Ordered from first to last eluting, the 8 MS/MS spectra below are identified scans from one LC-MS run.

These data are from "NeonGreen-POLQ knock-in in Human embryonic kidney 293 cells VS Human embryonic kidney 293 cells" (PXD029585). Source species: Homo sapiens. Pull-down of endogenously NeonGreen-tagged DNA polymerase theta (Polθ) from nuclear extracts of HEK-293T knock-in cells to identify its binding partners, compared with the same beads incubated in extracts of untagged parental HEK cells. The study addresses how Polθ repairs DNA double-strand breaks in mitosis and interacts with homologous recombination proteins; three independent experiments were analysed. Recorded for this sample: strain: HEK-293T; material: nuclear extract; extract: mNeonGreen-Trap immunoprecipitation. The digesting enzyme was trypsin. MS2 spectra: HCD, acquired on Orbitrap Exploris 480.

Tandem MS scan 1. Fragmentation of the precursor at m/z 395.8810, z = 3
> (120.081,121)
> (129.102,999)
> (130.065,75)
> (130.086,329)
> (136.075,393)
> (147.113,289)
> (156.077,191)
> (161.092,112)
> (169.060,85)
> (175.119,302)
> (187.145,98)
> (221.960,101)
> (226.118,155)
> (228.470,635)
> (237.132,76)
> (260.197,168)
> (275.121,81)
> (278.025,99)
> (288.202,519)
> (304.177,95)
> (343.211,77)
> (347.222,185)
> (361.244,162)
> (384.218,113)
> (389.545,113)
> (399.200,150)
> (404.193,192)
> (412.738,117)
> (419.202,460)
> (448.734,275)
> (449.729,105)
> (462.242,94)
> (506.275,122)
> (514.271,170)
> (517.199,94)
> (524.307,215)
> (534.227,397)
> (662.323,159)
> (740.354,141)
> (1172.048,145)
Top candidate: RFDDKYTLK
Confidence: very strong, 99%
Monoisotopic mass: 1184.6190 Da
Bonds covered: 7 of 8
Identified fragments:
147.113: y1
260.197: y2
361.244: y3
524.307: y4
384.218: y6^2
304.177: b2
419.202: b3
534.227: b4
662.323: b5
129.102: y1-H2O
130.086: y1-NH3
517.199: b4-NH3
404.193: b6-H2O^2
120.081: Imm-F
136.075: Imm-Y

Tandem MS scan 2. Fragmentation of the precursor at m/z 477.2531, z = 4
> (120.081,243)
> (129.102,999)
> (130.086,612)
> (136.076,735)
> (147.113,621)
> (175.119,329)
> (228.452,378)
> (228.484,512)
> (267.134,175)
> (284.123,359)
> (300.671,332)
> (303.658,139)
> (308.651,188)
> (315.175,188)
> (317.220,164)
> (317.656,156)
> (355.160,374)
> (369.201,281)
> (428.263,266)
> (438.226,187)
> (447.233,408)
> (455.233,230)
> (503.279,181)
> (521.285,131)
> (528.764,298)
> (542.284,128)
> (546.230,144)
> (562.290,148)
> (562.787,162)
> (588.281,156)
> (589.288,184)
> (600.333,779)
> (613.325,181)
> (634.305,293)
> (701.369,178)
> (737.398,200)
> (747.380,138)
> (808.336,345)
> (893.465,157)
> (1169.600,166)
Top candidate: EHRQTIQYIHPADAVK
Confidence: strong, 90%
Monoisotopic mass: 1904.9857 Da
Bonds covered: 7 of 15
Identified fragments:
147.113: y1
317.220: y3
503.279: y5
600.333: y6
300.671: y6^2
737.398: y7
369.201: y7^2
893.465: b7
447.233: b7^2
528.764: b8^2
1169.600: b9
129.102: y1-H2O
130.086: y1-NH3
562.290: y10-H2O^2
562.787: y10-NH3^2
267.134: b4-H2O^2
634.305: b5-H2O
317.656: b5-H2O^2
747.380: b6-H2O
438.226: b7-H2O^2
284.123: internal PAD
355.160: internal PADA
136.076: Imm-Y

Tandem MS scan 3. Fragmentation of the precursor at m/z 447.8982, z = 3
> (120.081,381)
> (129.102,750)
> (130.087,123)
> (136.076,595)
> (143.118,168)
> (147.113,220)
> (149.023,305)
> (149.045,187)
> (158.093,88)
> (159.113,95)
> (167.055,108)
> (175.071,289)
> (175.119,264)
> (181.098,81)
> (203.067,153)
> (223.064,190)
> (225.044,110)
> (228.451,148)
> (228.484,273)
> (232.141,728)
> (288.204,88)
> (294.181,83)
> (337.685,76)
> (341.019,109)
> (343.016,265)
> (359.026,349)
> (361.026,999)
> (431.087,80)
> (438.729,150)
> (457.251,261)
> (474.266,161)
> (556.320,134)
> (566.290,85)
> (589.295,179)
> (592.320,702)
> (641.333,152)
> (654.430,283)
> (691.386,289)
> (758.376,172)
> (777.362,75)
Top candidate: KVQFDGTNSAFK
Confidence: strong, 90%
Monoisotopic mass: 1340.6725 Da
Bonds covered: 3 of 11
Identified fragments:
147.113: y1
294.181: y2
566.290: y5
129.102: y1-H2O
130.087: y1-NH3
758.376: b7-H2O
589.295: b11-H2O^2
120.081: Imm-F

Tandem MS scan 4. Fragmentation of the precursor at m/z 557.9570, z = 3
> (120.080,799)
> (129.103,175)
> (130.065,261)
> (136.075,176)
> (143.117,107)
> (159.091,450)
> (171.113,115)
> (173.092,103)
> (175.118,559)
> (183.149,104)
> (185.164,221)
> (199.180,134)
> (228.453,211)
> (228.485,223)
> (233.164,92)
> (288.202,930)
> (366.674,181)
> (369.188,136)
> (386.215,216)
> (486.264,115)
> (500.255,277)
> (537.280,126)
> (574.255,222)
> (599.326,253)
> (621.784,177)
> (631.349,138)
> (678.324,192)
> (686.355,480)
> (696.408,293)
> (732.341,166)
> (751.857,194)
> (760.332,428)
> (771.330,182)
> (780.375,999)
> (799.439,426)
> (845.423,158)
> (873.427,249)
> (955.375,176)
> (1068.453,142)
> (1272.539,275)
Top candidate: DRSQSWILSVNPNR
Confidence: very strong, 99%
Monoisotopic mass: 1670.8489 Da
Bonds covered: 8 of 13
Identified fragments:
175.118: y1
386.215: y3
500.255: y4
599.326: y5
686.355: y6
799.439: y7
574.255: b5
760.332: b6
873.427: b7
537.280: b9^2
369.188: y3-NH3
732.341: a6
845.423: a7
159.091: Imm-W

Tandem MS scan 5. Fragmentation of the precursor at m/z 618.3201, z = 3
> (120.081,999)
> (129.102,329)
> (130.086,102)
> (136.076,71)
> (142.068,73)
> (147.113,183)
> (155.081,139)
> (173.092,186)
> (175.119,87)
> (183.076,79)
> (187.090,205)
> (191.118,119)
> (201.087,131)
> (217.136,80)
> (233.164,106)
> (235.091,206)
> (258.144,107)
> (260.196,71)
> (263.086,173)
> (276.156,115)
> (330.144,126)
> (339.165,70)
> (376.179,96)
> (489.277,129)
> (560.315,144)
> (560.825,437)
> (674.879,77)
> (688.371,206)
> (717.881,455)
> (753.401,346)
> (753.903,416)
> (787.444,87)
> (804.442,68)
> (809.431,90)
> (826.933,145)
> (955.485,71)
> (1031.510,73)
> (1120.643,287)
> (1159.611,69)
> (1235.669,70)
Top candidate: EAFAGDDVIRDFLKEK
Confidence: strong, 90%
Monoisotopic mass: 1851.9367 Da
Bonds covered: 5 of 15
Identified fragments:
147.113: y1
276.156: y2
717.881: y12^2
753.401: y13^2
826.933: y14^2
201.087: b2
129.102: y1-H2O
130.086: y1-NH3
258.144: y2-H2O
183.076: b2-H2O
330.144: b3-H2O
173.092: a2
120.081: Imm-F
753.903: y13^2 M+1

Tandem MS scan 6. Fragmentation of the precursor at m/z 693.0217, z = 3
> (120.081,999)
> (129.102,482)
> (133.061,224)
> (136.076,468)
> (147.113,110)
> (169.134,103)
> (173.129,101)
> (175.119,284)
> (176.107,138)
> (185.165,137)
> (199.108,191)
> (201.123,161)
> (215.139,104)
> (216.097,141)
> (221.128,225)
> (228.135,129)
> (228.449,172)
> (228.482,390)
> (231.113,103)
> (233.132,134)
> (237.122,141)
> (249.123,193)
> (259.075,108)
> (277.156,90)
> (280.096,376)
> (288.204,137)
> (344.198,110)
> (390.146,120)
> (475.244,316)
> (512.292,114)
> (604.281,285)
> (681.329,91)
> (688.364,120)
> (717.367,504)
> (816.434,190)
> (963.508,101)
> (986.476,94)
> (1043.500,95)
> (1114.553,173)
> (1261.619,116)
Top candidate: KFPIEQQDGAFVLEGWGR
Confidence: strong, 90%
Monoisotopic mass: 2076.0429 Da
Bonds covered: 8 of 17
Identified fragments:
175.119: y1
475.244: y4
604.281: y5
717.367: y6
816.434: y7
963.508: y8
986.476: b8
1043.500: b9
1114.553: b10
1261.619: b11
120.081: Imm-F

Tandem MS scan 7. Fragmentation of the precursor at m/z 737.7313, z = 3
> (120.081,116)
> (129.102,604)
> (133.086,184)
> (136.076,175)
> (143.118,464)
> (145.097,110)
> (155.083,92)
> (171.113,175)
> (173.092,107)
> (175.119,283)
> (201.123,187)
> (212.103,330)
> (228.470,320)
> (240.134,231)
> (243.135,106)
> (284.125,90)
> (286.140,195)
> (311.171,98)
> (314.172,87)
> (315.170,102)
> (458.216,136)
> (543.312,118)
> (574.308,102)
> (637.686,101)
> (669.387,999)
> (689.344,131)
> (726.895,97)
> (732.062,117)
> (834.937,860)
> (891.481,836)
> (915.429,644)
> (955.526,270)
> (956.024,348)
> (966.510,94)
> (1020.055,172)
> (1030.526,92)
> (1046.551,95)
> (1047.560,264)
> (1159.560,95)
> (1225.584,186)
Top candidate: ATEKISEDLRATLNAFLYR
Confidence: strong, 90%
Monoisotopic mass: 2210.1695 Da
Bonds covered: 7 of 18
Identified fragments:
175.119: y1
669.387: y11^2
726.895: y12^2
834.937: y14^2
891.481: y15^2
955.526: y16^2
1020.055: y17^2
173.092: b2
543.312: b5
155.083: b2-H2O
284.125: b3-H2O
145.097: a2
732.062: precursor-NH3^3
201.123: internal IS
120.081: Imm-F
136.076: Imm-Y
956.024: y16^2 M+1

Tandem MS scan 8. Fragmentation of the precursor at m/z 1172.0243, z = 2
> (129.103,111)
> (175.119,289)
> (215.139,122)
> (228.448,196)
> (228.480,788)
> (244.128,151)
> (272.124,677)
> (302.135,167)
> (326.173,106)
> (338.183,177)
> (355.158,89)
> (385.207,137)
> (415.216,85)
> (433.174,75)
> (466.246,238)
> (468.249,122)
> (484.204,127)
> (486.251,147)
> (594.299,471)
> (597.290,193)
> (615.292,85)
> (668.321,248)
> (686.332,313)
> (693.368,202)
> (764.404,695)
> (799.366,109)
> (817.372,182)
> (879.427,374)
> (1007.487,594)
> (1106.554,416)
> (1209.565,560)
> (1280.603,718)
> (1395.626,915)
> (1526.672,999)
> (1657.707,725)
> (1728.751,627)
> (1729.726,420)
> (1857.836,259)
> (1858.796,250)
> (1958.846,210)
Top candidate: DGVLTEAMMDACVQDAVQQYR
Confidence: very strong, 99%
Monoisotopic mass: 2342.0341 Da
Bonds covered: 18 of 20
Identified fragments:
175.119: y1
338.183: y2
466.246: y3
594.299: y4
693.368: y5
764.404: y6
879.427: y7
1007.487: y8
1106.554: y9
1209.565: y10
1280.603: y11
1395.626: y12
1526.672: y13
1657.707: y14
1728.751: y15
1958.846: y17
272.124: b3
385.207: b4
486.251: b5
615.292: b6
686.332: b7
817.372: b8
468.249: b5-H2O
597.290: b6-H2O
668.321: b7-H2O
799.366: b8-H2O
244.128: a3
215.139: internal LT
302.135: internal TEA
415.216: internal LTEA
433.174: internal TEAM